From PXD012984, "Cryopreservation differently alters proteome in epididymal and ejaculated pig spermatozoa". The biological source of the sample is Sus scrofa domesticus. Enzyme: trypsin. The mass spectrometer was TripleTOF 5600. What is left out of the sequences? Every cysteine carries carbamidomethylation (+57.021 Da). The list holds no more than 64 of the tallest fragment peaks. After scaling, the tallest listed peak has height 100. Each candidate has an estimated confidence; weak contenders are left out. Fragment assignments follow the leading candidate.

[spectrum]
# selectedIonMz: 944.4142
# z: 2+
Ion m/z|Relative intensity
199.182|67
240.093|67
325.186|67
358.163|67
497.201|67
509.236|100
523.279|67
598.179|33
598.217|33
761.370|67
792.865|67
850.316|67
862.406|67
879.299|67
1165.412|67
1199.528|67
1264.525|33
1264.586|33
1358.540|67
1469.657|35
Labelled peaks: b2 = 240.093; a3 = 325.186; y4 = 509.236; b5 = 523.279; b11 = 1264.586
Candidate: [Gln->pyro-Glu]-QQLLGAEEQM[Oxidation]HDM[Oxidation]QSK (fairly high, 90%)
PTMs: cyclisation to pyroglutamate on the N-terminus, oxidation on M10 and oxidation on M13; Molecular formula: C76H122N22O30S2; Mass error: -0.0 ppm; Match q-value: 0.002; Observed mass: 1886.814 Da